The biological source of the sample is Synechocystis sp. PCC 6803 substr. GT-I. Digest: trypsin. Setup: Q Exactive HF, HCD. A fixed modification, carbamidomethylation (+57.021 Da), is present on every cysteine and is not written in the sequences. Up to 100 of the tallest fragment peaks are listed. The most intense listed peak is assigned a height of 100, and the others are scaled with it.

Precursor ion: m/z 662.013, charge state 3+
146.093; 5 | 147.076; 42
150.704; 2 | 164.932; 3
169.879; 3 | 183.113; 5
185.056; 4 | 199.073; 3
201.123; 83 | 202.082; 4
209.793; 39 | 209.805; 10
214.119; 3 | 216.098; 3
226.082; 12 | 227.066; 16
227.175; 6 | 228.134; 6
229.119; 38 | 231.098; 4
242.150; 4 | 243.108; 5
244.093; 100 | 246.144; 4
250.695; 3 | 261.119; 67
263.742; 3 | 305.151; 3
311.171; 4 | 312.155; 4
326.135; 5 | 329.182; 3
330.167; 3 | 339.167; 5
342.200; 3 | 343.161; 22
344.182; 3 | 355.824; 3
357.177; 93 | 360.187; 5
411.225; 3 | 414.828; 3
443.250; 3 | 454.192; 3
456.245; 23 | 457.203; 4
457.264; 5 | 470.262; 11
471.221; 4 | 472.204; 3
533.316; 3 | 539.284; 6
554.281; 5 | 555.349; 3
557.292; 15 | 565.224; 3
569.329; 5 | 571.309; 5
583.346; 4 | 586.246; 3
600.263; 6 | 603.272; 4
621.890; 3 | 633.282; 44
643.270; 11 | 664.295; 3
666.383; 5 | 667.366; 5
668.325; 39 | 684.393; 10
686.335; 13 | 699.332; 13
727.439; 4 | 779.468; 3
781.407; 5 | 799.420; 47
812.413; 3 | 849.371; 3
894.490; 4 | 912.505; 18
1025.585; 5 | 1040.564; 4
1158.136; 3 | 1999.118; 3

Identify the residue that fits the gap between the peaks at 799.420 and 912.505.
Taking the difference yields 113.085, in agreement with leucine or isoleucine (L/I), residue mass 113.084.

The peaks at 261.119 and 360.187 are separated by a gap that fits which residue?
Delta = 99.068; match: valine (V) (residue mass 99.068).

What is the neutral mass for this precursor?
Taking the proton mass 1.00728 off the m/z and then multiplying by 3 gives 1983.017 Da.

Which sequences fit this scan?
DIQVTEILIDQIDQVNQ (very strong, 99%)

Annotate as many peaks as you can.
147.076 → y1
261.119 → y2
360.187 → y3
603.272 → y5
229.119 → b2
357.177 → b3
456.245 → b4
557.292 → b5
686.335 → b6
799.420 → b7
912.505 → b8
1025.585 → b9
243.108 → y2-18
244.093 → y2-17
343.161 → y3-17
471.221 → y4-17
586.246 → y5-17
699.332 → y6-17
339.167 → b3-18
539.284 → b5-18
668.325 → b6-18
781.407 → b7-18
894.490 → b8-18
201.123 → a2
329.182 → a3
214.119 → int. VN
227.175 → int. IL
228.134 → int. QV
231.098 → int. TE
242.150 → int. IQ
312.155 → int. VTE-18
330.167 → int. VTE
342.200 → int. LID
344.182 → int. TEI
443.250 → int. VTEI
457.203 → int. DQVN
457.264 → int. TEIL
470.262 → int. LIDQ
472.204 → int. DQID

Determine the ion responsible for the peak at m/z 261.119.
The signal at m/z 261.119 corresponds to y2, namely the last 2 residues (NQ), charge 1+.

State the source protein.
Nitrate import ATP-binding protein NrtC (nrtC, P73450), residues 654 to 670.